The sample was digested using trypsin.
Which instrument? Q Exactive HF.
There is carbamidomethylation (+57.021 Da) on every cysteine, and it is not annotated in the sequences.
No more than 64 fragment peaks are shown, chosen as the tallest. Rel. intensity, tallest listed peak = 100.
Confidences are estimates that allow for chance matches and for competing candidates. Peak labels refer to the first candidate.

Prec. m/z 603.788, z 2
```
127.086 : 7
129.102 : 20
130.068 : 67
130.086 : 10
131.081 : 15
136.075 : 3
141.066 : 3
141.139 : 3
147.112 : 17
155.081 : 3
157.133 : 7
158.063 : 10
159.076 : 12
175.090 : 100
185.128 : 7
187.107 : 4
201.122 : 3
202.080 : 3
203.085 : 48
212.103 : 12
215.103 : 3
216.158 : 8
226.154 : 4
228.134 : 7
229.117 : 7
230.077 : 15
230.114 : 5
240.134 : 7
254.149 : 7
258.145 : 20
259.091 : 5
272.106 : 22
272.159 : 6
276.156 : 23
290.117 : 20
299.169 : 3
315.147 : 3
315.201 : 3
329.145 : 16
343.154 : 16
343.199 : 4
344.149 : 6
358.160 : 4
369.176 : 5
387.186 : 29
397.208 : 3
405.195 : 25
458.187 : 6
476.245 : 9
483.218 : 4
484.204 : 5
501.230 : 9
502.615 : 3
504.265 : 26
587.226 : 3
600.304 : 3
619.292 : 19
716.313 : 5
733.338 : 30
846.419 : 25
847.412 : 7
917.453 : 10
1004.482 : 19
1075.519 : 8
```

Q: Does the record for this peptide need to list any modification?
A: No reportable modification.

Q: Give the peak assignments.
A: 175.090 a2; 203.085 b2; 733.338 y6; 387.186 y3-H2O; 504.265 y4; 846.419 y7; 405.195 y3; 276.156 y2; 272.106 b3-H2O; 258.145 y2-H2O; 129.102 y1-H2O; 290.117 b3; 1004.482 y9; 619.292 y5; 147.112 y1; 329.145 NDV internal; 230.077 ND internal; 131.081 AS-CO internal; 212.103 ASA-H2O internal; 159.076 AS internal; 917.453 y8; 130.086 y1-NH3; 1075.519 y10; 254.149 SAL-H2O internal; 229.117 VE internal; 157.133 AL-CO internal; 185.128 AL internal; 228.134 LN internal; 272.159 SAL internal; 458.187 NDVE internal; 230.114 ASA internal; 716.313 y6-NH3; 259.091 EE internal; 343.199 ASAL internal; 187.107 DV-CO internal; 358.160 y6-H2O(2+); 202.080 ND-CO internal; 201.122 VE-CO internal; 141.066 AS-H2O internal; 299.169 ALN internal; 215.103 DV internal

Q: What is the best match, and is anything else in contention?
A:
  MASALNDVEEK	0.99